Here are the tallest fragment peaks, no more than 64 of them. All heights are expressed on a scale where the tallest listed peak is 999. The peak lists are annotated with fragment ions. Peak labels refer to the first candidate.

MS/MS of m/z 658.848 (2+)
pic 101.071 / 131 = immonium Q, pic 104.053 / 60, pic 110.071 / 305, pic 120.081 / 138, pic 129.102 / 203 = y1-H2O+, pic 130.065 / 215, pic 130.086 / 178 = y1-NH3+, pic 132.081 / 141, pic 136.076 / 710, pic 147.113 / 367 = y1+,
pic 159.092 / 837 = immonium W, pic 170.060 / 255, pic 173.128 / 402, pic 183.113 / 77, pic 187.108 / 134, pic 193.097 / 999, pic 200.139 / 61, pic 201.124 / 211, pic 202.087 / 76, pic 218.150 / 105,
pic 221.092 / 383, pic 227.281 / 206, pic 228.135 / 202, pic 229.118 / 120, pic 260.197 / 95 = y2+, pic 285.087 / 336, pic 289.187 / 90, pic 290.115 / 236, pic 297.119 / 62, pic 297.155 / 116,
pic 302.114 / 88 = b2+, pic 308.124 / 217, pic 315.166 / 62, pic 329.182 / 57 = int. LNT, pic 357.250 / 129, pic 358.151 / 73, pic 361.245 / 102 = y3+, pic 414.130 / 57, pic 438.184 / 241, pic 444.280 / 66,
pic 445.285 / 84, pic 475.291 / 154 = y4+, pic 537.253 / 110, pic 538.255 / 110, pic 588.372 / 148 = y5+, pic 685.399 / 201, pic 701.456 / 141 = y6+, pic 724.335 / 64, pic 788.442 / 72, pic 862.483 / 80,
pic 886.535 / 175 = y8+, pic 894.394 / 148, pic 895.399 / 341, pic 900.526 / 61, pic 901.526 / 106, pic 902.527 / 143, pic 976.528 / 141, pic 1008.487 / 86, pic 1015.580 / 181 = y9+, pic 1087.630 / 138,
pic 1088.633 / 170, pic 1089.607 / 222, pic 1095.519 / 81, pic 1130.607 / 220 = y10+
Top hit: WDEGQLLNTLK
Confidence: 0.99
Theoretical neutral mass: 1315.6772 Da
Matched intensity: 26%
Observed mass: 1315.681 Da
Order not shown by the fragments: G4-Q5

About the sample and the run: Digestion of the proteins employed trypsin. Ions fragmented via HCD.